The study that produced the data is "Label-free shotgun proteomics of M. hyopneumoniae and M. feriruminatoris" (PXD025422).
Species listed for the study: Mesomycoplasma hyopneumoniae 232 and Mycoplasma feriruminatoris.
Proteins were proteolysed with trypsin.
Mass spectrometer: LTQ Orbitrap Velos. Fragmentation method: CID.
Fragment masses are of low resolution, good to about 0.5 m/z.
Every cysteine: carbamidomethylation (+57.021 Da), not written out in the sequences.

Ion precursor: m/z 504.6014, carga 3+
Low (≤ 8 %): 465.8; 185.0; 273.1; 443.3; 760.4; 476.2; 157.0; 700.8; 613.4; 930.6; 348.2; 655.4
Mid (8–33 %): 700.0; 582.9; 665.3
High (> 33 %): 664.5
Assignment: LAYYAGLFHDLTK (confidence 0.99)
PTMs: none; Elemental formula: C73H106N16O19; Calculated monoisotopic mass: 1510.7820 Da; Share of listed intensity explained: 90%; Backbone bonds with an ion: 6 of 12; Protein: Probable nicotinate-nucleotide adenylyltransferase (nadD, Q600I1); Residues: 223-235; Neutral mass: 1510.782 Da; Order not fixed by the main ion series: Y4-A5, G6-L7, F8-H9, D10-K13
Assignments: 664.5 [y(11)^2], 700.0 [y(12)^2], 582.9 [y(10)^2], 465.8 [y(8)^2], 185.0 [b(2)], 443.3 [y(11)^3], 760.4 [y(6)], 476.2 [y(4)], 930.6 [y(8)], 348.2 [b(3)]